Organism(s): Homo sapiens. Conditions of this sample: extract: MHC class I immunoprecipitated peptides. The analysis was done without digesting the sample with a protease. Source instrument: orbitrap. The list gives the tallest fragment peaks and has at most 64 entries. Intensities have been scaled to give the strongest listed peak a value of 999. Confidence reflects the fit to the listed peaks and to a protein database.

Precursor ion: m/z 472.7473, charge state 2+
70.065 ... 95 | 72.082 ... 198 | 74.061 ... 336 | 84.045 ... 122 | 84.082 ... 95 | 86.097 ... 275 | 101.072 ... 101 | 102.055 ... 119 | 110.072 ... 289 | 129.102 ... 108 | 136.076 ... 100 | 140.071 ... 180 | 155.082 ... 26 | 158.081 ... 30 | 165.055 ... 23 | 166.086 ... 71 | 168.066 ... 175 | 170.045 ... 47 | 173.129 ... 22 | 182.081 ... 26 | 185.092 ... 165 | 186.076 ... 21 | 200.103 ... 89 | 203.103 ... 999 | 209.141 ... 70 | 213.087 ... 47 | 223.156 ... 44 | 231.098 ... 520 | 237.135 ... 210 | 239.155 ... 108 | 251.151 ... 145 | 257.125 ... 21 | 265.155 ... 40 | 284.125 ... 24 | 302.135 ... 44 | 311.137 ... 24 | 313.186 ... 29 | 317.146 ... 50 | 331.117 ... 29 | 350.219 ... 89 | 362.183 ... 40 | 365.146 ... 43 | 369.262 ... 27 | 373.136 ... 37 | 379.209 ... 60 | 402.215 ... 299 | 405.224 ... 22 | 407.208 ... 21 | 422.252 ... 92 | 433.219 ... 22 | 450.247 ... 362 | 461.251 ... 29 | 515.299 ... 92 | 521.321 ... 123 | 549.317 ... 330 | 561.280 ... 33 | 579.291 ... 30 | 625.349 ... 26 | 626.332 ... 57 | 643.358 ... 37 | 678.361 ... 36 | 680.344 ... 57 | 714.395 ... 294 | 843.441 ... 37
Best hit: TEAQIHVF
Estimated probability: 99%
Modifications: none
Chemical formula: C43H65N11O13
Monoisotopic mass: 943.4763 Da
Error: +3.9 ppm
Matched intensity: 70%
Backbone bonds with an ion: 7 of 7
Assigned peaks:
imm(V) 72.082
a1 74.061
imm(E-H2O) 84.045
imm(L/I) 86.097
imm(Q) 101.072
imm(E) 102.055
imm(H) 110.072
y1 166.086
internal AQ 200.103
a2 203.103
internal HV-CO 209.141
b2-H2O 213.087
internal IH-CO 223.156
b2 231.098
internal HV 237.135
internal IH 251.151
y2 265.155
b3-H2O 284.125
b3 302.135
internal AQI 313.186
internal IHV 350.219
internal QIH 379.209
y3 402.215
internal AQIH 450.247
y4 515.299
y5-NH3 626.332
y5 643.358
b6 680.344
y6 714.395
y7 843.441